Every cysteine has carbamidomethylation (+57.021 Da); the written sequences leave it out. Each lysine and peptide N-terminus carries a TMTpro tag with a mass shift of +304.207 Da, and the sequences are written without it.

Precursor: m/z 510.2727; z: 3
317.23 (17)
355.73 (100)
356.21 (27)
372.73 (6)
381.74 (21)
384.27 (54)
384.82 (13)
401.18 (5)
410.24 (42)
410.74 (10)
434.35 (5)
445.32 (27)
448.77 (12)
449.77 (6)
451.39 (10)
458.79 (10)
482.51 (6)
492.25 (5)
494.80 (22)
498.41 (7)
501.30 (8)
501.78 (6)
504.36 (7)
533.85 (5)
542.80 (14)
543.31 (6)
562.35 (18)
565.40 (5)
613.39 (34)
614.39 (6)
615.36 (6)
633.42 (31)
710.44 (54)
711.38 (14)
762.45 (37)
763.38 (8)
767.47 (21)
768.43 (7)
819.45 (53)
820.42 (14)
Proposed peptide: EAGAEGPPAGAAAR (near certain, 99%)
Chemical formula: C58[13C]7H106N18[15N]2O22
Monoisotopic mass: 1527.7966 Da
Precursor mass error: -0.2 ppm
Explained intensity: 80%
Cleavages seen: 8 of 13
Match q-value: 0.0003
Neutral mass: 1527.796 Da
Order not shown by the fragments: A2-G3, P8-A9, G10-A11, A12-R14
Fragment ions: y3 at 317.23; y8++ at 355.73; b5++ at 381.74; y9++ at 384.27; b6++ at 410.24; b1 at 434.35; y5 at 445.32; y10++ at 448.77; b7++ at 458.79; b9-H2O++ at 533.85; b9++ at 542.80; b3 at 562.35; y7 at 613.39; y7 isotope at 614.39; b4-H2O at 615.36; b4 at 633.42; y8 at 710.44; y8 isotope at 711.38; b5 at 762.45; b5 isotope at 763.38; y9 at 767.47; y9 isotope at 768.43; b6 at 819.45; b6 isotope at 820.42

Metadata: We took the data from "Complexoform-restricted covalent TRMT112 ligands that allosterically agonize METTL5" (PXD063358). The origin of the sample is Homo sapiens. Recorded for this sample: strain: Ramos; material: cells; extract: streptavidin enrichment of probe-labelled proteins (protein-directed ABPP); method: TMT multiplex, MS3, Orbitrap; multiplexed conditions: DMSO or competitors FWG-1A, FWG-1B, FWG-2A, FWG-2B (50 µM, 3 h) followed by alkyne probes FWG-3A, FWG-3B, FWG-4A, FWG-4B (10 µM, 1 h); fraction: 03. enzyme=trypsin. Fragmentation | CID. Fragment m/z values are accurate only to about 0.5.